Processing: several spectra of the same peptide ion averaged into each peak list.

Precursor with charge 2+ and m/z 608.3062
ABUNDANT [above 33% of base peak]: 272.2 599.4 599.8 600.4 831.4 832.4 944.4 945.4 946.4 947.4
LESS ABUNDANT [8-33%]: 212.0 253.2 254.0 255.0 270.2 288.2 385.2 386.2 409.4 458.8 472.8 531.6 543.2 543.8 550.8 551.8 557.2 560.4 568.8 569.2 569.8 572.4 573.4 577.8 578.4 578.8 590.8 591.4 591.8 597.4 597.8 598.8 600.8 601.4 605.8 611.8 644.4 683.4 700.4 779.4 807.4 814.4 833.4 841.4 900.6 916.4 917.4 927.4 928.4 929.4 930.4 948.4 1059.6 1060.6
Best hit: IRDMQYHPR - very strong
Monoisotopic mass: 1214.5979 Da | Cleavages seen: 7 of 8 | Stretches of unproven order: P8-R9
Labelled peaks: 272.2 -> y2; 572.4 -> y4; 700.4 -> y5; 831.4 -> y6; 946.4 -> y7; 551.8 -> y8++; 270.2 -> b2; 385.2 -> b3; 644.4 -> b5; 807.4 -> b6; 944.4 -> b7; 814.4 -> y6-NH3; 929.4 -> y7-NH3; 253.2 -> b2-NH3; 927.4 -> b7-NH3; 779.4 -> a6; 599.4 -> precursor-H2O++; 386.2 -> b3 iso1; 573.4 -> y4 iso1; 832.4 -> y6 iso1; 945.4 -> b7 iso1; 947.4 -> y7 iso1

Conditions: Species: Danio rerio. Fragmentation | CID. Fragment tolerance: 0.5 m/z.